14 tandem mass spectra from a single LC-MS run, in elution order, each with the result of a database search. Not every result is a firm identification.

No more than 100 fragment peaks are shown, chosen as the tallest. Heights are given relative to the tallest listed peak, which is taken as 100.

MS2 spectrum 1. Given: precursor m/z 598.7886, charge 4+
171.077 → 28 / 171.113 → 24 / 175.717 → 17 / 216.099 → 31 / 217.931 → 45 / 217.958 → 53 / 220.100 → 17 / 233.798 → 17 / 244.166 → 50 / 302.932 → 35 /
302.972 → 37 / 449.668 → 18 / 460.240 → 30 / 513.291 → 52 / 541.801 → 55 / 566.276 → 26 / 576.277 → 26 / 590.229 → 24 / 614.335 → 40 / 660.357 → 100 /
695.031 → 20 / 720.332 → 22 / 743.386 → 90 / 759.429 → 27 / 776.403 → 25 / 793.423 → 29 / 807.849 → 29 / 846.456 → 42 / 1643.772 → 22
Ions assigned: y2 = 244.166 | y4 = 460.240 | y6 = 660.357 | y7 = 759.429 | y8 = 846.456 | y11-H2O(2+) = 566.276 | b16-H2O(2+) = 807.849 | a3 = 216.099
Candidates, best first: {"AGDKKANDEANQSDTSVSLSEPK via the M+1 peak": "tentative"}
Observed mass: 2391.125 Da (M+1 peak)

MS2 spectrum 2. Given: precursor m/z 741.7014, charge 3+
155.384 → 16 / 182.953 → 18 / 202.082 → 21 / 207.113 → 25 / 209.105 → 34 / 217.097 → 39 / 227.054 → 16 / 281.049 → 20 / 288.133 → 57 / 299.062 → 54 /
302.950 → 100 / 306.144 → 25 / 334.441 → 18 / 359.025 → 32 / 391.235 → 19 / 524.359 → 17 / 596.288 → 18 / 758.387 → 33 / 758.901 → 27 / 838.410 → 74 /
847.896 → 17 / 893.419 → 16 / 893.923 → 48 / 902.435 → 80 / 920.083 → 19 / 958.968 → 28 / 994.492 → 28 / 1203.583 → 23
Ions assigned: y12 = 1203.583 | y16(2+) = 758.387 | y17(2+) = 838.410 | y18(2+) = 902.435 | y19(2+) = 958.968 | y20(2+) = 994.492 | b3 = 306.144 | y18-H2O(2+) = 893.419 | y18-NH3(2+) = 893.923 | b2-H2O = 217.097 | b3-H2O = 288.133 | a2 = 207.113
Candidates, best first: {"FSAIQC(cam)AAAVPRAPAESSSSSK via the M+1 peak": "fairly confident"}
Mods: carbamidomethylation on C6
Theoretical neutral mass: 2221.0797 Da
Backbone bonds with an ion: 6 of 21
Observed mass: 2222.082 Da (M+1 peak)
Stretches of unproven order: F1-S2, A7-V10, P11-K22

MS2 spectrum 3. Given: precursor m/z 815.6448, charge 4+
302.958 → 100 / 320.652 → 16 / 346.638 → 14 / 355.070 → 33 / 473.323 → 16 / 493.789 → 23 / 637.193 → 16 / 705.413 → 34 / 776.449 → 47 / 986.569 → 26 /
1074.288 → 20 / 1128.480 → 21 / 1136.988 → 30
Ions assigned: y7 = 705.413 | y8 = 776.449 | y10(2+) = 493.789 | b22(2+) = 1136.988 | b22-NH3(2+) = 1128.480
Candidates, best first: {"EGKDNVPEHFSGRAEDADSSSGPLASSSLLAK via the M+1 peak": "tentative"}
Observed mass: 3258.550 Da (M+1 peak)

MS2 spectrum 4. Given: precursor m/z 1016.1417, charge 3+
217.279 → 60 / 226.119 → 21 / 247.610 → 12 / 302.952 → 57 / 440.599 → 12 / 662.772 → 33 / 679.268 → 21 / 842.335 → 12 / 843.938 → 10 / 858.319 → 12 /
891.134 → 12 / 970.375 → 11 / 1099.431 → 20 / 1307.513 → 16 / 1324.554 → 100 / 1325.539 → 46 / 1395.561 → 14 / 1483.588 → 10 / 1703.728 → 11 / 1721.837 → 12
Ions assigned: y6 = 679.268 | y7 = 842.335 | y8 = 970.375 | y9 = 1099.431 | y11 = 1324.554 | y11(2+) = 662.772 | y12 = 1395.561 | b16 = 1721.837 | y11-NH3 = 1307.513 | int. PQ = 226.119
Candidates, best first: {"FGDKDSKLLLEETSSAPQEQYGEC(cam)GEK via the M+1 peak": "tentative"}
Observed mass: 3045.403 Da (M+1 peak)

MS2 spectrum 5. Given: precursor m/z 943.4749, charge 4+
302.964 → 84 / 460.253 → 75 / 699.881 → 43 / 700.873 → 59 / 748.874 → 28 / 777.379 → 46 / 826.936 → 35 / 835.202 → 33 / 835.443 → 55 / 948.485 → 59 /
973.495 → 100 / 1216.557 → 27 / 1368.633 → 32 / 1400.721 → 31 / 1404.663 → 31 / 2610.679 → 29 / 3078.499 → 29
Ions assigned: y4 = 460.253 | y7 = 777.379 | y9 = 973.495 | y13 = 1404.663 | b13 = 1400.721 | b13(2+) = 700.873 | b16(2+) = 835.443 | b18(2+) = 948.485 | b16-NH3(2+) = 826.936
Candidates, best first: {"TDRSSVKTPETVVPTAPELQASASTDQPVTSEPTSR via the M+1 peak": "tentative"}
Observed mass: 3769.870 Da (M+1 peak)

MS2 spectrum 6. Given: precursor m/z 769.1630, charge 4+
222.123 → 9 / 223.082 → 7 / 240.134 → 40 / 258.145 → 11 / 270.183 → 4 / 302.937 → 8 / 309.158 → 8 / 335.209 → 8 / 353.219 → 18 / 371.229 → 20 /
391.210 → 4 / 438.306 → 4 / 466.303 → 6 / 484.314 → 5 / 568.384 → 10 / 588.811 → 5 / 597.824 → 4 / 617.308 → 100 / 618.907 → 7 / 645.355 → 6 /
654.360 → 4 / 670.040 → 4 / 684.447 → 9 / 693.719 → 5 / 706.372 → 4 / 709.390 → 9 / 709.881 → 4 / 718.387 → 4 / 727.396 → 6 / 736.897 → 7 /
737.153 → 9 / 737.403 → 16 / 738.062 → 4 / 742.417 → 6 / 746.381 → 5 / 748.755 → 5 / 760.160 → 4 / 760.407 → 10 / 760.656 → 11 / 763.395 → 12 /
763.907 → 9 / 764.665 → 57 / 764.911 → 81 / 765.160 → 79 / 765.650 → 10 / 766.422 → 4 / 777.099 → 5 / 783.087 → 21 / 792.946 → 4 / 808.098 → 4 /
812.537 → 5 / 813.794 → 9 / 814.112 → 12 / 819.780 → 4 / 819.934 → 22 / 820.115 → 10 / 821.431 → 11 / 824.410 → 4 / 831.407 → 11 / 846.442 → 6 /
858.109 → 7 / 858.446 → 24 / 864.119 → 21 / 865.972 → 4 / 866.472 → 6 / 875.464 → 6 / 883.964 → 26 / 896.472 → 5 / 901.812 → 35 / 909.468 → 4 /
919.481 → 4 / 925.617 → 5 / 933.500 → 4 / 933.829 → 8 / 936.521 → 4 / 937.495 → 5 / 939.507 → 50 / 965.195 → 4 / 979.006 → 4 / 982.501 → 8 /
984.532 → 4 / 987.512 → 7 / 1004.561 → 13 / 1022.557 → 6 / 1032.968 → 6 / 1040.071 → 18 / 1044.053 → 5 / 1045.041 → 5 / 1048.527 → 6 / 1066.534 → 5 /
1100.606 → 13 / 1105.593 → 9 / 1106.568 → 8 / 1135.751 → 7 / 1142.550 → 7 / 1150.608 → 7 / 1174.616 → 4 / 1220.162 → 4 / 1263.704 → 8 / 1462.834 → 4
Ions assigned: y3 = 391.210 | y5 = 617.308 | y5(2+) = 309.158 | y7 = 831.407 | y10 = 1142.550 | y12(2+) = 706.372 | y13(2+) = 763.395 | y14(2+) = 819.934 | y15(2+) = 883.964 | y17(2+) = 1004.561 | y17(3+) = 670.040 | y18(2+) = 1040.071 | y18(3+) = 693.719 | y19(2+) = 1105.593 | y19(3+) = 737.403 | y20(3+) = 783.087 | y21(3+) = 821.431 | y22(3+) = 864.119 | y23(3+) = 901.812 | y24(3+) = 939.507 | b2 = 258.145 | b3 = 371.229 | b4 = 484.314 | b6 = 727.396 | b9 = 1066.534 | b10(2+) = 597.824 | b11(2+) = 654.360 | b12(2+) = 718.387 | b21(3+) = 819.780 | y15-NH3(2+) = 875.464 | b2-H2O = 240.134 | b3-H2O = 353.219 | b4-H2O = 466.303 | b6-H2O = 709.390 | b7-H2O = 846.442 | b9-H2O = 1048.527 | b10-H2O(2+) = 588.811 | b11-H2O(2+) = 645.355 | b12-NH3(2+) = 709.881 | b13-NH3(2+) = 766.422 | b21-H2O(2+) = 1220.162 | parent-H2O(4+) = 764.665 | parent-NH3(4+) = 764.911 | parent-NH3(4+) 13C = 765.160 | b21(3+) 13C = 820.115
Candidates, best first: {"EKLIQDHMAKLQLNLRPVDVDPECLR": "confident"}
Mods: none
Theoretical neutral mass: 3072.6212 Da
Backbone bonds with an ion: 17 of 25
Observed mass: 3072.623 Da
Stretches of unproven order: E1-K2, L15-R16, P17-D19, V20-D21, P22-E23, C24-R26

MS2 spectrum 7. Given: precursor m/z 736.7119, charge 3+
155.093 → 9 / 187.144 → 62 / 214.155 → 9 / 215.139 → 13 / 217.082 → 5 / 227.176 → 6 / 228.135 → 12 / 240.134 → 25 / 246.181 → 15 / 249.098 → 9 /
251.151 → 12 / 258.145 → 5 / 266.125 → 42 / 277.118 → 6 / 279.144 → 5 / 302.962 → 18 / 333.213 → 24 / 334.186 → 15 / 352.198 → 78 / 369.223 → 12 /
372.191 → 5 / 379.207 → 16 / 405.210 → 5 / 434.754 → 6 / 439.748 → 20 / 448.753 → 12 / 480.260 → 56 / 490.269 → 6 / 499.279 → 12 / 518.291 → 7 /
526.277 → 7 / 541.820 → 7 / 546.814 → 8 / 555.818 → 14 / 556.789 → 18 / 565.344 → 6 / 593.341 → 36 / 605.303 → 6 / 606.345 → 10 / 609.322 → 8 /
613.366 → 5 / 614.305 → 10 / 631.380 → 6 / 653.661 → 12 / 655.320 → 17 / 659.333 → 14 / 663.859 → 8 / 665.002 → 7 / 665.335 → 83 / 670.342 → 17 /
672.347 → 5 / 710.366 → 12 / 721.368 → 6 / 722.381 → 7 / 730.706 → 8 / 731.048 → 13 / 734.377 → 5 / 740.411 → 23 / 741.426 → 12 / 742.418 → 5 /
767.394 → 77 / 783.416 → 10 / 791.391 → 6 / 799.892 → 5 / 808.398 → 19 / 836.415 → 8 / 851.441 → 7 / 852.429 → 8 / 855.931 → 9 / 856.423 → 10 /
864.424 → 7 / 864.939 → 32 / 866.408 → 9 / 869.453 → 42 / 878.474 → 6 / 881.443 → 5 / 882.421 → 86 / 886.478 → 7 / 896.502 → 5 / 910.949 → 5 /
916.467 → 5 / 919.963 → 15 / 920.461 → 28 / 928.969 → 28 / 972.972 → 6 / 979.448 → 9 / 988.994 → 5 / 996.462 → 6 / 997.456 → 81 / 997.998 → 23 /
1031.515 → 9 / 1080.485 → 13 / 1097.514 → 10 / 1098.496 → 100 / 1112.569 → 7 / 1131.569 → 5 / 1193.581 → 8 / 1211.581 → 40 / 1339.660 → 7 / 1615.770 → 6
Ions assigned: y2 = 246.181 | y3 = 333.213 | y5 = 609.322 | y6 = 710.366 | y7 = 767.394 | y8 = 882.421 | y9 = 997.456 | y10 = 1098.496 | y11 = 1211.581 | y12 = 1339.660 | y12(2+) = 670.342 | y14 = 1615.770 | y14(2+) = 808.398 | y16(2+) = 928.969 | y17(3+) = 665.335 | b2 = 215.139 | b3 = 352.198 | b4 = 480.260 | b5 = 593.341 | b6 = 740.411 | b7 = 869.453 | b8(2+) = 499.279 | b9(2+) = 555.818 | b10(2+) = 606.345 | b11(2+) = 663.859 | b12(2+) = 721.368 | b18(2+) = 1031.515 | y9-H2O = 979.448 | y10-H2O = 1080.485 | y11-H2O = 1193.581 | y14-NH3(2+) = 799.892 | y16-H2O(2+) = 919.963 | y16-NH3(2+) = 920.461 | y17-NH3(2+) = 988.994 | b3-H2O = 334.186 | b7-H2O = 851.441 | b7-NH3 = 852.429 | b8-H2O(2+) = 490.269 | b9-H2O(2+) = 546.814 | b14-H2O(2+) = 791.391 | b15-H2O(2+) = 855.931 | b15-NH3(2+) = 856.423 | b17-H2O(2+) = 972.972 | a2 = 187.144 | a5 = 565.344 | parent-H2O(3+) = 730.706 | int. TD = 217.082 | int. EK-H2O = 240.134 | int. LH = 251.151 | int. EK = 258.145 | int. HQ = 266.125 | int. FE = 277.118 | int. LHQ = 379.207 | int. FEK = 405.210 | int. HQIF = 526.277
Candidates, best first: {"TLHQIFEKLTDN(deam)GTEFSVK": "confident"}
Mods: deamidation on N12
Theoretical neutral mass: 2207.1110 Da
Backbone bonds with an ion: 16 of 18
Observed mass: 2207.114 Da
Stretches of unproven order: T1-L2, E15-F16

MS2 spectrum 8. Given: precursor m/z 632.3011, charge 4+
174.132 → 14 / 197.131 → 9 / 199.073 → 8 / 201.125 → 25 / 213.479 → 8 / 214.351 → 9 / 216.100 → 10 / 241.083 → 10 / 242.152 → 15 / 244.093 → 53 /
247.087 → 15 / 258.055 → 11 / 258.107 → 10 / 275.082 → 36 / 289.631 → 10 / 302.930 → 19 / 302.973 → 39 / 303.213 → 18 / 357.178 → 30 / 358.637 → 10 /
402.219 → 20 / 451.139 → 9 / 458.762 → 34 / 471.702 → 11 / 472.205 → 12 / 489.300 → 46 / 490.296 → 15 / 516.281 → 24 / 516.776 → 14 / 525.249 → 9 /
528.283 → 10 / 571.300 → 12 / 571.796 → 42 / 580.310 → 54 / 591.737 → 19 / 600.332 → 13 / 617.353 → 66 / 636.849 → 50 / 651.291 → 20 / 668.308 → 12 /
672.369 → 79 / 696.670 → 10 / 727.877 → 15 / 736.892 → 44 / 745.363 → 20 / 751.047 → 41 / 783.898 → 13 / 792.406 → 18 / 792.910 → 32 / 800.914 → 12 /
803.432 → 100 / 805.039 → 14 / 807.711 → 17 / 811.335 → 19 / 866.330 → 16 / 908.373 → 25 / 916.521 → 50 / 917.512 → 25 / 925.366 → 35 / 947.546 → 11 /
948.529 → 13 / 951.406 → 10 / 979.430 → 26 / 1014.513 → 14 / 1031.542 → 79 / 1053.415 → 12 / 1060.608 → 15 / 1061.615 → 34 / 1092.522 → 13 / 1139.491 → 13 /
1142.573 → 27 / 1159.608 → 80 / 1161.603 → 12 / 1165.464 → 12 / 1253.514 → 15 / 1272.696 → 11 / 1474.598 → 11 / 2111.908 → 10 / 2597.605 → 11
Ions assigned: y2 = 303.213 | y3 = 489.300 | y4 = 617.353 | y5 = 803.432 | y5(2+) = 402.219 | y6 = 916.521 | y6(2+) = 458.762 | y7 = 1031.542 | y7(2+) = 516.281 | y8 = 1159.608 | y8(2+) = 580.310 | y9 = 1272.696 | y9(2+) = 636.849 | y10(2+) = 672.369 | y11(2+) = 736.892 | y12(2+) = 800.914 | y17(3+) = 751.047 | b2 = 275.082 | b4(2+) = 289.631 | b7 = 925.366 | b8 = 1053.415 | b9(2+) = 591.737 | b10 = 1253.514 | y4-NH3 = 600.332 | y7-NH3 = 1014.513 | y8-NH3 = 1142.573 | y8-H2O(2+) = 571.300 | y8-NH3(2+) = 571.796 | y11-H2O(2+) = 727.877 | y12-NH3(2+) = 792.406 | b2-NH3 = 258.055 | a2 = 247.087 | int. DQ-CO = 216.100 | int. IQ = 242.152 | int. DQ = 244.093 | int. IQD = 357.178 | y12-NH3(2+) 13C = 792.910
Candidates, best first: {"NC(cam)FRMTDQEAIQDLWQWRK via the M+1 peak": "confident"}
Mods: carbamidomethylation on C2
Theoretical neutral mass: 2524.1740 Da
Backbone bonds with an ion: 13 of 18
Observed mass: 2525.175 Da (M+1 peak)
Stretches of unproven order: N1-C2, F3-R4, M5-D7, R18-K19

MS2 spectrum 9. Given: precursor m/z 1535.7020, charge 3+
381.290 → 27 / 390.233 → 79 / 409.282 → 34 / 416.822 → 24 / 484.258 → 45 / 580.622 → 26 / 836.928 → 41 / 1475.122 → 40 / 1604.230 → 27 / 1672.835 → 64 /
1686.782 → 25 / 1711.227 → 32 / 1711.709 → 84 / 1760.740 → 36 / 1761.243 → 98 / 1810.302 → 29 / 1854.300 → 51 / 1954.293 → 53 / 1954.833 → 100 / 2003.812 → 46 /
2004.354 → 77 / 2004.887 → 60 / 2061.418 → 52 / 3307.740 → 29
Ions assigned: y4 = 390.233 | y14 = 1672.835 | y14(2+) = 836.928 | y29(2+) = 1711.709 | y30(2+) = 1761.243 | y32(2+) = 1854.300 | y34(2+) = 1954.833 | y35(2+) = 2004.354 | b4 = 484.258 | int. PVIV = 409.282
Candidates, best first: {"WTPVIVSNSVVSEEEEEEAEEGEN(deam)EEPQC(cam)QERELEISVGK via the M+1 peak": "doubtful", "WTPVIVSN(deam)SVVSEEEEEEAEEGENEEPQC(cam)QERELEISVGK via the M+1 peak": "doubtful", "WTPVIVSNSVVSEEEEEEAEEGENEEPQC(cam)QERELEISVGK via the M+2 peak": "doubtful"}
Deamidation and a 13C precursor both add about 1 Da.
Observed mass: 4604.084 Da (M+1 peak)

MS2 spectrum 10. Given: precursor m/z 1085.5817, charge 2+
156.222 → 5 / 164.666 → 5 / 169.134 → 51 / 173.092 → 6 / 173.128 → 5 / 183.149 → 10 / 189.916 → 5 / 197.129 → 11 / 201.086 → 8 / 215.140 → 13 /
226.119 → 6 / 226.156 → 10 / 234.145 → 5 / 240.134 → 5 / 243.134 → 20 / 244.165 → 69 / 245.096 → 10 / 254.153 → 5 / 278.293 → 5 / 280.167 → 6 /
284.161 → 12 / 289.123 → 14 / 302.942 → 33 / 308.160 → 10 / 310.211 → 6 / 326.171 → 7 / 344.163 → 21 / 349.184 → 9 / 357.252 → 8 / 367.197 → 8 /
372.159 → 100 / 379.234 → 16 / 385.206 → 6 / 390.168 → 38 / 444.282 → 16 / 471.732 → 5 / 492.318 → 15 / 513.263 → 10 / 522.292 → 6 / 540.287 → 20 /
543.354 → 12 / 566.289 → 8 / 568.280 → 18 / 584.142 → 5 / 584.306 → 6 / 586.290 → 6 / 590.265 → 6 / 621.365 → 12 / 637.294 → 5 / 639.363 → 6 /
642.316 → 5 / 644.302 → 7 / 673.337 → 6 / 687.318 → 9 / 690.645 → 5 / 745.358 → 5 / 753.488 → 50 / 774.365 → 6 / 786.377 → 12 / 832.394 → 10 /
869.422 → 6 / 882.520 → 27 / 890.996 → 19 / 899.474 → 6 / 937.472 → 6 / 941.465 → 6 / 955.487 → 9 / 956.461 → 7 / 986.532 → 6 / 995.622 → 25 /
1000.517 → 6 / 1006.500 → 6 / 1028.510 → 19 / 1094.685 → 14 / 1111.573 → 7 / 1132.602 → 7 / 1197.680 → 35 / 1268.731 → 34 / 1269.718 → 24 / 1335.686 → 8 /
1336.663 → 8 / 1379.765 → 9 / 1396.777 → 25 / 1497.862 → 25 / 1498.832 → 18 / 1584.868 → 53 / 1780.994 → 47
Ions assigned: y2 = 244.165 | y3 = 357.252 | y4 = 444.282 | y5 = 543.354 | y7 = 753.488 | y8 = 882.520 | y9 = 995.622 | y10 = 1094.685 | y11 = 1197.680 | y12 = 1268.731 | y13 = 1396.777 | y14 = 1497.862 | y15 = 1584.868 | y17 = 1780.994 | y17(2+) = 890.996 | b2 = 243.134 | b3 = 390.168 | b5 = 586.290 | b7 = 774.365 | y2-H2O = 226.156 | y13-NH3 = 1379.765 | b3-CH4SO = 326.171 | b3-H2O = 372.159 | b5-CH4SO = 522.292 | b5-H2O = 568.280 | a2 = 215.140 | int. PV-CO = 169.134 | int. PV = 197.129 | int. M(ox)P = 245.096 | int. PVS = 284.161 | int. PIV = 310.211 | int. M(ox)PV = 344.163 | int. PVST = 385.206 | int. PVSTQ = 513.263 | int. PVSTQA = 584.306
Candidates, best first: {"EIM(ox)PVSTQACVIEPIVSIPK": "confident"}
Mods: oxidation on M3
Theoretical neutral mass: 2169.1425 Da
Backbone bonds with an ion: 15 of 19
Observed mass: 2169.149 Da
Stretches of unproven order: E1-I2, P4-V5, P14-I15, P19-K20

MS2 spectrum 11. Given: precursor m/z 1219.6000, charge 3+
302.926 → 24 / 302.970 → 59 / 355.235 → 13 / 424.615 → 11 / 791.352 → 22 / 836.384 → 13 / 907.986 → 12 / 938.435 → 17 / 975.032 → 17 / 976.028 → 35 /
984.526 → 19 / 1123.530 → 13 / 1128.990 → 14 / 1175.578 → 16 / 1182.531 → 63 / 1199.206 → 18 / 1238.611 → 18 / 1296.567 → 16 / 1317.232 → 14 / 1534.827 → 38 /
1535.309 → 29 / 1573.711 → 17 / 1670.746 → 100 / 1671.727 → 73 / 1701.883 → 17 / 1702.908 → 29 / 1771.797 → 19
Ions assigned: y6 = 791.352 | y9 = 1182.531 | y12 = 1573.711 | y13 = 1670.746 | y14 = 1771.797 | b3 = 355.235 | b8 = 984.526
Candidates, best first: {"QLIC(cam)LVQEPHSAPAVVAATPNYNPFFMNEQNR via the M+1 peak": "fairly confident"}
Mods: carbamidomethylation on C4
Theoretical neutral mass: 3654.7712 Da
Backbone bonds with an ion: 7 of 31
Observed mass: 3655.778 Da (M+1 peak)
Stretches of unproven order: Q1-I3, C4-E8, P9-A18, N21-N23, P24-F26, M27-R32

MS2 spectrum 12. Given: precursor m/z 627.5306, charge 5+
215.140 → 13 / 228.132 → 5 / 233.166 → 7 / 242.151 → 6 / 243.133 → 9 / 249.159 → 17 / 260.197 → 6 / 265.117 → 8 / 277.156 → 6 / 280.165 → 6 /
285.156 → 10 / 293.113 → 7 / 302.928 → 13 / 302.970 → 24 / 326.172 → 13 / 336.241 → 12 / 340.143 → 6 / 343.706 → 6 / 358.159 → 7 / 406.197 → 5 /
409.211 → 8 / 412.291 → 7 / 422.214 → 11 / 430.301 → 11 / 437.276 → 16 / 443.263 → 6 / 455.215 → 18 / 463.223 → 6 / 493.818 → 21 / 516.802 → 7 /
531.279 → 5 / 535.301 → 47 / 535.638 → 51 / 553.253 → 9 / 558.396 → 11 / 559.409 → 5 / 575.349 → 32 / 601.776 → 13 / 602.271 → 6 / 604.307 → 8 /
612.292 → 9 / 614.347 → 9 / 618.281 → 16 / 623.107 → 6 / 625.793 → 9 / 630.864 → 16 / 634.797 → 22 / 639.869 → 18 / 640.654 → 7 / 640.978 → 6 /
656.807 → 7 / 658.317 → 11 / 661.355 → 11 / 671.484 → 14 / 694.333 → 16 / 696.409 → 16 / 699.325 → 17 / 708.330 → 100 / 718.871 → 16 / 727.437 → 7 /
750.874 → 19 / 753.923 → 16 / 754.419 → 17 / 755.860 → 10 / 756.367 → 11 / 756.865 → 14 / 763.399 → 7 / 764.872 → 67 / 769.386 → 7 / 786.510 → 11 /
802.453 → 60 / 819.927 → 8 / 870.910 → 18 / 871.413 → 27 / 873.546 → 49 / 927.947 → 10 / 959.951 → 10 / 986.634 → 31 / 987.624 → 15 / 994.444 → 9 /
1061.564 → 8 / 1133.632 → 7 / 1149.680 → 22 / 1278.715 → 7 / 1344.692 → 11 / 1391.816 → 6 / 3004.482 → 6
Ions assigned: y2 = 260.197 | y4 = 430.301 | y5 = 558.396 | y6 = 671.484 | y6(2+) = 336.241 | y7 = 786.510 | y8 = 873.546 | y8(2+) = 437.276 | y9 = 986.634 | y9(2+) = 493.818 | y10 = 1149.680 | y10(2+) = 575.349 | y11 = 1278.715 | y11(2+) = 639.869 | y12 = 1391.816 | y12(2+) = 696.409 | y13(2+) = 753.923 | y14(2+) = 802.453 | y14(3+) = 535.301 | b3 = 285.156 | b4 = 422.214 | b5 = 553.253 | b11(2+) = 634.797 | b12(2+) = 708.330 | b13(2+) = 764.872 | b15(2+) = 870.910 | y4-H2O = 412.291 | y11-H2O(2+) = 630.864 | b11-H2O(2+) = 625.793 | b12-H2O(2+) = 699.325 | b13-H2O(2+) = 755.860 | b13-NH3(2+) = 756.367 | int. IE-CO = 215.140 | int. IE = 243.133 | int. YL-CO = 249.159 | int. EY-CO = 265.117 | int. YL = 277.156 | int. EY = 293.113 | int. IPD = 326.172 | int. AHM = 340.143 | int. DIE = 358.159 | int. IEY = 406.197 | int. PDIE = 455.215 | int. PDIEY = 618.281 | y14(3+) 13C = 535.638 | y13(2+) 13C = 754.419 | b13-NH3(2+) 13C = 756.865 | b15(2+) 13C = 871.413
Candidates, best first: {"NVAHMTKDHSFFIPDIEYLSDIKGLIK via the M+2 peak": "confident"}
Mods: none
Theoretical neutral mass: 3130.6161 Da
Backbone bonds with an ion: 17 of 26
Observed mass: 3132.617 Da (M+2 peak)
Stretches of unproven order: N1-A3, T6-F11, G24-L25, I26-K27

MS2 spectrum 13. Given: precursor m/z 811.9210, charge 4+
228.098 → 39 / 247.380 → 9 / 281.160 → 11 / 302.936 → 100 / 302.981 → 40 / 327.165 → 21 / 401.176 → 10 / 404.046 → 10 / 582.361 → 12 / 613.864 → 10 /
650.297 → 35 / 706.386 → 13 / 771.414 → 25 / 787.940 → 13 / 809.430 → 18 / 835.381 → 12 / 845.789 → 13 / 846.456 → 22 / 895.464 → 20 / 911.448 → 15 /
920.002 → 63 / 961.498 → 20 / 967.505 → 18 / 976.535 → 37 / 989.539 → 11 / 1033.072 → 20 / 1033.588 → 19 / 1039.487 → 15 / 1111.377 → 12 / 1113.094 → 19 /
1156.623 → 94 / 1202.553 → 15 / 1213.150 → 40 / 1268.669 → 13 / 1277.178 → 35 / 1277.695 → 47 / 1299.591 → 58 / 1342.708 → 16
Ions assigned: y13(2+) = 706.386 | y17(2+) = 920.002 | y18(2+) = 976.535 | y19(2+) = 1033.072 | y20(2+) = 1113.094 | y21(2+) = 1156.623 | y21(3+) = 771.414 | y22(2+) = 1213.150 | y23(2+) = 1277.178 | y24(2+) = 1342.708 | y24(3+) = 895.464 | b26(3+) = 961.498 | y23-NH3(2+) = 1268.669 | b3-H2O = 228.098 | b4-H2O = 327.165
Candidates, best first: {"GSTVNTMQISC(cam)LLGQIELEGRRPPLMASGK via the M+1 peak": "leaning", "GSTVN(deam)TMQISC(cam)LLGQIELEGRRPPLMASGK": "doubtful"}
Deamidation and a 13C precursor both add about 1 Da.
Observed mass: 3243.655 Da (M+1 peak)

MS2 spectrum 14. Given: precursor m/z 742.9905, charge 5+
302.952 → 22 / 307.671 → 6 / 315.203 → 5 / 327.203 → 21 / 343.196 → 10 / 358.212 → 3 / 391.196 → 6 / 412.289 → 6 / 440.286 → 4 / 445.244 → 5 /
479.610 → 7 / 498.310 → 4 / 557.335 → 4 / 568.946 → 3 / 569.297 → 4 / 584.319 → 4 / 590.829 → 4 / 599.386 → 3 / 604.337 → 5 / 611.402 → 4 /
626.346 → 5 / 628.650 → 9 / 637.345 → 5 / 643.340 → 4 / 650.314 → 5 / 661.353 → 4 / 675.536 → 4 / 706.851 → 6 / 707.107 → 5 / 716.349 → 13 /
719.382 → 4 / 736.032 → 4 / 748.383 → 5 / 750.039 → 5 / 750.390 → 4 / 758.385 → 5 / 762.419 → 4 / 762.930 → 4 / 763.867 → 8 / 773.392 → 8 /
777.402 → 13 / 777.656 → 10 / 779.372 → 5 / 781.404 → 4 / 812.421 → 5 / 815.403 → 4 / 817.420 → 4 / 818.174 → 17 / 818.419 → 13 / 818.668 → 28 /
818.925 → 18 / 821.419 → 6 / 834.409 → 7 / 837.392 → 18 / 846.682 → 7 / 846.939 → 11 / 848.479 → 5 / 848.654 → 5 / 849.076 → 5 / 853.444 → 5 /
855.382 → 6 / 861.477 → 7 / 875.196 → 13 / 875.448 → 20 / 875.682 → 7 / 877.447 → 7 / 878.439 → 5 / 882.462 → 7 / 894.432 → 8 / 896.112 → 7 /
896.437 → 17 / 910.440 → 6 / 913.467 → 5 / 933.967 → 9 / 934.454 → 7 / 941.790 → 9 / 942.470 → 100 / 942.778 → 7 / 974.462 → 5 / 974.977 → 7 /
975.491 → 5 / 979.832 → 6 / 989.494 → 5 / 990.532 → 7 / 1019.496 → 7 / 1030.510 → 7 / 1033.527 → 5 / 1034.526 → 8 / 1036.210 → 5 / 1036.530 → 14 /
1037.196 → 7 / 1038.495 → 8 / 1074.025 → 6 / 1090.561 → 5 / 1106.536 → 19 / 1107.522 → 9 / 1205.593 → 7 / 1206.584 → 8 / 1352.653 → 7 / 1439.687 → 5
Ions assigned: y5(2+) = 307.671 | y14(3+) = 568.946 | y15(2+) = 910.440 | y16(2+) = 974.462 | y17(2+) = 1038.495 | y18(2+) = 1074.025 | y18(3+) = 716.349 | y24(3+) = 896.112 | y25(3+) = 941.790 | y28(3+) = 1036.210 | y29(3+) = 1090.561 | b3 = 327.203 | b4 = 440.286 | y15-CH4SO(2+) = 878.439 | y16-CH4SO(2+) = 942.470 | b6-NH3 = 643.340 | a4 = 412.289
Candidates, best first: {"LVNLYGLLHGLQAAVAQQDTLM(ox)EARFPEGPERR via the M+2 peak": "tentative", "LVNLYGLLHGLQ(deam)AAVAQQDTLM(ox)EARFPEGPERR via the M+1 peak": "doubtful", "LVN(deam)LYGLLHGLQAAVAQQDTLM(ox)EARFPEGPERR via the M+1 peak": "doubtful"}
Deamidation and a 13C precursor both add about 1 Da.
Observed mass: 3709.916 Da (M+2 peak)

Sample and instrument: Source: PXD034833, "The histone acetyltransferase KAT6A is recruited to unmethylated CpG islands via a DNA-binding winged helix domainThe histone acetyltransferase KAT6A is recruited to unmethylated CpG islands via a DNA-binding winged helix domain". Species sampled: Homo sapiens. Sample details: strain: HEK293; material: cells; extract: FLAG immunoprecipitation. Digestion was done with trypsin. Fragmentation by HCD; spectra measured on Q Exactive HF.